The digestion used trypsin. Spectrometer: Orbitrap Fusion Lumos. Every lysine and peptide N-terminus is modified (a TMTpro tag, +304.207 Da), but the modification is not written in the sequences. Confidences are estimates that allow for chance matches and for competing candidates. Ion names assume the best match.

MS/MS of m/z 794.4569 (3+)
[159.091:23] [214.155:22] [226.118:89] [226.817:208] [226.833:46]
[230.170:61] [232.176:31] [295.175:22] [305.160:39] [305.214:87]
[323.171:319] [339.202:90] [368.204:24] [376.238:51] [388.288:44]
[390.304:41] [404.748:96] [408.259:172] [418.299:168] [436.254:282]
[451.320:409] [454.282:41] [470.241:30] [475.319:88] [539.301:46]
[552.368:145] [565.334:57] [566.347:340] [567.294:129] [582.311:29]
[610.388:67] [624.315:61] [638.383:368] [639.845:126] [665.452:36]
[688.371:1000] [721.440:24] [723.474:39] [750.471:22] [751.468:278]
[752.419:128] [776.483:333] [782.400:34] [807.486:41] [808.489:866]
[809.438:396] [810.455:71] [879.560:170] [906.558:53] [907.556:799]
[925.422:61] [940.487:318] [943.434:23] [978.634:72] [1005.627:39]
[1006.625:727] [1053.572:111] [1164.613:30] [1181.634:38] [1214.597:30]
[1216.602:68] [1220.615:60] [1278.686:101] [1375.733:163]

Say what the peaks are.
m/z 451.320: y1 +K
m/z 566.347: y2 +D
m/z 752.419: y3 +W
m/z 940.487: y5 +MG
m/z 1053.572: y6 +I
m/z 1181.634: y7 +Q
m/z 1278.686: y8 +P
m/z 639.845: y8(2+)
m/z 1375.733: y9 +P
m/z 688.371: y9(2+)
m/z 418.299: b1 +I
m/z 475.319: b2 +G
m/z 638.383: b3 +Y
m/z 751.468: b4 +I
m/z 808.489: b5 +G
m/z 907.556: b6 +V
m/z 1006.625: b7 +V
m/z 368.204: y3-NH3(2+)
m/z 1164.613: y7-NH3
m/z 582.311: y7-H2O(2+)
m/z 390.304: a1
m/z 610.388: a3
m/z 723.474: a4
m/z 879.560: a6
m/z 978.634: a7
m/z 226.118: int PQ
m/z 323.171: int PPQ
m/z 339.202: int PQI
m/z 436.254: int PPQI
m/z 470.241: int PQIM
m/z 567.294: int PPQIM
m/z 624.315: int PPQIMG
m/z 159.091: imm W
m/z 305.214: intact tag

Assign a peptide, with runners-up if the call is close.
IGYIGVVPPQIMGWDK
P(correct): 99%

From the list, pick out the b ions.
b1, b2, b3, b4, b5, b6 and b7.

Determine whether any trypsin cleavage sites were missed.
None were missed.

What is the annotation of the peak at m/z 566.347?
m/z 566.347 is due to y2, that is, the last 2 residues (DK), charge 1+.

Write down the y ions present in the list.
y1, y2, y3, y5, y6, y7, y8 and y9.